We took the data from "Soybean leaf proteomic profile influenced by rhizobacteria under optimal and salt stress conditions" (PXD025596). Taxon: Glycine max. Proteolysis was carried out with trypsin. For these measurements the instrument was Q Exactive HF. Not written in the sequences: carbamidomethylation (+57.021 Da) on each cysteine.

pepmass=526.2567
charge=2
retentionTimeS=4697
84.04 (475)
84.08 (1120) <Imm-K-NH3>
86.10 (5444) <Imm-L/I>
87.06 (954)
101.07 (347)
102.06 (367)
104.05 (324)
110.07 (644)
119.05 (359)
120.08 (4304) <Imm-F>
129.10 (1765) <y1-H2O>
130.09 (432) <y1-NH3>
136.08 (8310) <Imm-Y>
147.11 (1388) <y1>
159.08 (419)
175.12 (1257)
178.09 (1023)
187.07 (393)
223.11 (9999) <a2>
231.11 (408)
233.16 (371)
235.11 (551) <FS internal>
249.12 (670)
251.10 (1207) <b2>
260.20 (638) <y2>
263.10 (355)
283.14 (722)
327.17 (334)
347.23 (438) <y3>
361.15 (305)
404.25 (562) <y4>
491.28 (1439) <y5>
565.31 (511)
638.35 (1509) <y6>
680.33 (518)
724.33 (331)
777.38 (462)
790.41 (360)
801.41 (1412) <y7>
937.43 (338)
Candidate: SYYFSGSLK - 0.99
Modifications: none; Calculated monoisotopic mass: 1050.5022 Da; Error: -3.2 ppm; Backbone bonds with an ion: 7 of 8; Measured neutral mass: 1050.499 Da